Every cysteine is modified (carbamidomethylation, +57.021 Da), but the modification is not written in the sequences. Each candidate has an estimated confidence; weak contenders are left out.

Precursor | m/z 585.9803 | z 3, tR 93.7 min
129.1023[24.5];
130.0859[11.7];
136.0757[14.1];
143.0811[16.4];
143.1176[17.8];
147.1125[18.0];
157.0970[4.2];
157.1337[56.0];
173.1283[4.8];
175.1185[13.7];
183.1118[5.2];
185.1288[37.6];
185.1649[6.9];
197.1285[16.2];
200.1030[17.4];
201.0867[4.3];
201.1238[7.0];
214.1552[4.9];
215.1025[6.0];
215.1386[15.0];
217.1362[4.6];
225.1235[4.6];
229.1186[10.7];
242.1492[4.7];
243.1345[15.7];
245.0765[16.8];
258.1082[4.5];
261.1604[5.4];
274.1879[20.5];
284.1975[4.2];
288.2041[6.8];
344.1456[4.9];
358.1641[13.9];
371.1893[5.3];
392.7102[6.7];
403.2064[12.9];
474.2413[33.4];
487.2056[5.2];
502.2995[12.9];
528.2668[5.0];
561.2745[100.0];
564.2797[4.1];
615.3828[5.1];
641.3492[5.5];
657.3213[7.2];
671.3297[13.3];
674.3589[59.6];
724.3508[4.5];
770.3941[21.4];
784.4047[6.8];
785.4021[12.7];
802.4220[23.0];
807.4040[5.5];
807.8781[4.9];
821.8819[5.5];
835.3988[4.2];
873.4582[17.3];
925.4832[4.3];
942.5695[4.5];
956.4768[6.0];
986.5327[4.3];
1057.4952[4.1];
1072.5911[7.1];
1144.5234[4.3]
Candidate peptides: {"ALVDELELAQLSANNR": "confident"}
Modified residues: none
Molecular formula: C74H126N22O27
Monoisotopic mass: 1754.9163 Da
Error: +1.6 ppm
Explained intensity: 66%
Backbone bonds with an ion: 12 of 15
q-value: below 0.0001
Protein: Miniconductance mechanosensitive channel MscM (mscM, P39285)
Protein positions: 185-200
Assigned peaks: y5 = 561.2745, y6 = 674.3589, a2 = 157.1337, b2 = 185.1288, y4 = 474.2413, y7 = 802.4220, b7 = 770.3941, AQ internal = 200.1030, y8 = 873.4582, DE internal = 245.0765, EL internal = 243.1345, EL-CO internal = 215.1386, DEL internal = 358.1641, y1 = 175.1185, y3 = 403.2064, y7-NH3 = 785.4021, y6-NH3 = 657.3213, LS internal = 201.1238, y7-H2O = 784.4047, y7-H2O++ = 392.7102, VD internal = 215.1025, b6 = 641.3492, LS-H2O internal = 183.1118, DELE internal = 487.2056, b5 = 528.2668, VDE internal = 344.1456, QL-CO internal = 214.1552, LS-CO internal = 173.1283, QL internal = 242.1492, EL-H2O internal = 225.1235, y9 = 986.5327, b3 = 284.1975

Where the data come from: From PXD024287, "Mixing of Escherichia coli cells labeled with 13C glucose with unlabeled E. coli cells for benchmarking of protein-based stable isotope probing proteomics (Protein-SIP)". Origin (species): Escherichia coli. Benchmark for protein-based stable isotope probing (Protein-SIP) algorithms. Escherichia coli was grown to near-complete labeling on M9 glucose in which 1% or 10% of the glucose was single-carbon (13C2) or fully labeled (13C1-6) 13C glucose, in triplicate cultures. Labeled cells were then mixed with unlabeled cells at fixed ratios (50% to 99% unlabeled) to test quantification of partial labeling. Experimental condition: strain: K-12; material: cell pellet; medium: M9 minimal medium with glucose. Protein cleavage by trypsin. Spectra were acquired by HCD fragmentation; the instrument was Q Exactive Plus.